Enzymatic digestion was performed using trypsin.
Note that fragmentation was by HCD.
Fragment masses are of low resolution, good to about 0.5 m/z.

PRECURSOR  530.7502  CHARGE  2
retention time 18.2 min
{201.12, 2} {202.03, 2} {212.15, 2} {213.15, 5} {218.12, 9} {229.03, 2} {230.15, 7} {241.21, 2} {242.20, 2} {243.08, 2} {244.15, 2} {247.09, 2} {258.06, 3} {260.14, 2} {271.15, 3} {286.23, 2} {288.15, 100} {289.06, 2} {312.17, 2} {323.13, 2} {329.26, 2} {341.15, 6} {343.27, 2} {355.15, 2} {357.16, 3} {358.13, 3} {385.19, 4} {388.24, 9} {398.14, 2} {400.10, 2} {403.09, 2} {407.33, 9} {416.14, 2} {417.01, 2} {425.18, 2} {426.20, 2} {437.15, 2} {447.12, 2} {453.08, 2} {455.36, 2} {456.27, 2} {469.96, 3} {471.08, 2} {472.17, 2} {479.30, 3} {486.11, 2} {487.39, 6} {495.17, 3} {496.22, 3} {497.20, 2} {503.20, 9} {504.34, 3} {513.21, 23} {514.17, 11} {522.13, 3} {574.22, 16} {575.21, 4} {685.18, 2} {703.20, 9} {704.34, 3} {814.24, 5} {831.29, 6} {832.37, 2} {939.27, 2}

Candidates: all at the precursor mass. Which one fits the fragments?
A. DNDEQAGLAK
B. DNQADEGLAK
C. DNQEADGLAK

Answer: C
Count of matched b and y ions: 5 for A, 7 for B and 11 for C.

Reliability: 99%
Ions assigned: 288.15 is y6^2; 574.22 is y6; 703.20 is y7; 503.20 is y5; 407.33 is y8-18^2; 388.24 is y4; 218.12 is y2; 230.15 is b2; 341.15 is b3-17; 831.29 is y8; 213.15 is b2-17; 575.21 is y6+i; 704.34 is y7+i; 504.34 is y5+i; 469.96 is b4-17; 486.11 is y5-17; 212.15 is b2-18; 832.37 is y8+i